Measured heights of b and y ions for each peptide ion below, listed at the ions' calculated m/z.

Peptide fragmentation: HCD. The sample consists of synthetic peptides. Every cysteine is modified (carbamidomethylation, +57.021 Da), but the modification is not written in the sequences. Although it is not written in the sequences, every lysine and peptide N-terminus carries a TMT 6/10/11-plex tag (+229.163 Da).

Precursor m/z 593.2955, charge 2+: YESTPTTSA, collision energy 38
(177.087, 29)(y2) (278.135, 6)(y3) (393.234, 9)(b1) (476.235, 4)(y5) (522.276, 20)(b2) (609.308, 30)(b3)
(710.356, 100)(b4) (908.456, 15)(b6) (1009.504, 3)(b7)

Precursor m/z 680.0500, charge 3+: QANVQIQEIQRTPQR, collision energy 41
(175.119, 45)(y1) (303.178, 2)(y2) (358.229, 30)(b1) (400.230, 27)(y3) (429.266, 24)(b2) (449.764, 10)(y7²⁺)
(501.278, 17)(y4) (514.286, 2)(y8²⁺) (543.309, 100)(b3) (578.315, 3)(y9²⁺) (634.857, 3)(y10²⁺) (642.377, 55)(b4)
(698.886, 5)(y11²⁺) (748.421, 6)(y12²⁺) (769.436, 16)(b11²⁺) (770.436, 71)(b5) (785.438, 2)(y6) (805.442, 6)(y13²⁺)
(819.960, 2)(b12²⁺) (840.961, 18)(y14²⁺) (883.520, 18)(b6) (898.522, 3)(y7) (932.516, 12)(b14²⁺) (1027.564, 2)(y8)
(1140.621, 6)(b8) (1155.623, 2)(y9) (1253.705, 3)(b9) (1381.764, 2)(b10) (1396.766, 2)(y11) (1680.914, 2)(y14)

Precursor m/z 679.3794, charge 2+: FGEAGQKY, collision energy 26
(377.239, 49)(b1) (434.260, 12)(b2) (539.339, 28)(y2) (563.303, 76)(b3) (588.843, 100)(b7²⁺) (634.340, 35)(b4)
(667.398, 13)(y3) (691.361, 12)(b5) (724.419, 46)(y4) (795.456, 77)(y5) (819.420, 34)(b6) (924.499, 18)(y6)
(981.520, 88)(y7)

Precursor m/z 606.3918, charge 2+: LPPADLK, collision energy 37
(343.254, 71)(b1) (376.276, 18)(y1) (386.742, 20)(y5²⁺) (435.268, 67)(y6²⁺) (440.307, 5)(b2) (489.360, 42)(y2)
(604.387, 13)(y3) (675.424, 12)(y4) (723.424, 8)(b5) (772.477, 31)(y5) (869.529, 100)(y6)

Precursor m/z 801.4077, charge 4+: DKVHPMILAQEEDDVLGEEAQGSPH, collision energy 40
(156.077, 52)(y1) (253.130, 79)(y2) (313.532, 4)(b4³⁺) (340.162, 7)(y3) (345.197, 8)(b1) (345.883, 7)(b5³⁺)
(351.731, 2)(b2²⁺) (389.563, 21)(b6³⁺) (397.183, 18)(y4) (401.265, 6)(b3²⁺) (427.258, 23)(b7³⁺) (464.953, 14)(b8³⁺)
(469.795, 100)(b4²⁺) (488.632, 6)(b9³⁺) (518.321, 20)(b5²⁺) (525.242, 4)(y5) (531.318, 5)(b10³⁺) (574.332, 5)(b11³⁺)
(583.841, 81)(b6²⁺) (596.279, 9)(y6) (640.383, 59)(b7²⁺) (655.689, 2)(b13³⁺) (694.031, 5)(b14³⁺) (696.926, 41)(b8²⁺)
(702.455, 5)(b2) (725.321, 5)(y7) (732.444, 26)(b9²⁺) (796.473, 12)(b10²⁺) (801.523, 8)(b3) (854.364, 2)(y8)
(860.995, 6)(b11²⁺) (911.385, 13)(y9) (925.516, 3)(b12²⁺) (938.582, 17)(b4) (983.029, 2)(b13²⁺) (1024.469, 5)(y10)
(1040.543, 11)(b14²⁺) (1090.077, 1)(b15²⁺) (1166.676, 1)(b6) (1279.760, 1)(b7) (1392.844, 1)(b8)

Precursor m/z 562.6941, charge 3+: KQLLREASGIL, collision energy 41
(132.102, 78)(y1) (245.186, 9)(y2) (294.218, 22)(b1²⁺) (358.247, 43)(b2²⁺) (414.789, 69)(b3²⁺) (471.331, 60)(b4²⁺)
(549.382, 19)(b5²⁺) (587.428, 15)(b1) (613.903, 19)(b6²⁺) (649.421, 21)(b7²⁺) (692.937, 63)(b8²⁺) (715.487, 7)(b2)
(721.448, 100)(b9²⁺) (745.420, 9)(y7) (777.990, 4)(b10²⁺) (828.571, 6)(b3) (858.504, 10)(y8) (941.655, 4)(b4)
(971.588, 10)(y9) (1099.647, 10)(y10)

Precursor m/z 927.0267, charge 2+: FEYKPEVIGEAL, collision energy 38
(132.102, 5)(y1) (203.139, 8)(y2) (377.239, 15)(b1) (502.287, 1)(y5) (506.281, 24)(b2) (626.853, 100)(b6²⁺)
(669.345, 11)(b3) (676.387, 54)(b7²⁺) (732.929, 22)(b8²⁺) (761.440, 18)(b9²⁺) (825.961, 27)(b10²⁺) (827.451, 3)(y8)
(861.479, 7)(b11²⁺) (1026.602, 8)(b4) (1184.709, 2)(y9) (1252.698, 4)(b6) (1347.772, 1)(y10) (1351.766, 2)(b7)